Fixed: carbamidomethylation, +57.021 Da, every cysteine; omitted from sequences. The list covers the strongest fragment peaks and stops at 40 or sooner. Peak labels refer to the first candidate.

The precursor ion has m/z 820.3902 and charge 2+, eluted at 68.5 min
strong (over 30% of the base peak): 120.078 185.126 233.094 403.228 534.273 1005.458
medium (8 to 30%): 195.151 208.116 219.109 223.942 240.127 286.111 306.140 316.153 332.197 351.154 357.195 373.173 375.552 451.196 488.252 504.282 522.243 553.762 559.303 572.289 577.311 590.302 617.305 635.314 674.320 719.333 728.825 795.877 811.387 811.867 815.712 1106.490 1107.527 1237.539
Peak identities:
- y5, 577.311
- y9, 1005.458
- y10 +T, 1106.490
- y10^2+, 553.762
- y11 +M, 1237.539
- b2 +LA, 185.126
- b3 +F, 332.197
- b4 +A, 403.228
- b5 +M, 534.273
- b6 +T, 635.314
- y6-H2O, 674.320
- y13-H2O^2+, 719.333
- b6-H2O, 617.305
- prec-H2O^2+, 811.387
- prec-NH3^2+, 811.867
- internal-MT, 233.094
- internal-AAY, 306.140
- internal-FAMT, 451.196
- immonium F, 120.078
Top hit: LAFAMTPSEDPAAYR
ID confidence: high
Calculated monoisotopic mass: 1638.7712 Da
Bonds covered: 6 of 14
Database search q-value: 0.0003

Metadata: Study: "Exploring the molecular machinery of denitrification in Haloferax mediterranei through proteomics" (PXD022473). Taxon: Haloferax mediterranei ATCC 33500. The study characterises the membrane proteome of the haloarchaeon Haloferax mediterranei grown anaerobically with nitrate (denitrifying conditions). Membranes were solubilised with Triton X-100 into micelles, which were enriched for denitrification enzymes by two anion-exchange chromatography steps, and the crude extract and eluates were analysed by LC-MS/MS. Sample conditions: strain: R-4 (ATCC 33500); material: membrane fraction (detergent micelles); genotype: wild type; treatment: anaerobic with 50 mM nitrate (denitrifying); time: 6 days anaerobic incubation; medium: 20% salt water with 0.5% yeast extract; extract: Triton X-100 solubilised membrane proteins; method: reversed-phase peptide LC, positive ESI QTOF, Auto MS/MS. Protein cleavage by trypsin. The peptide ions were fragmented by CID.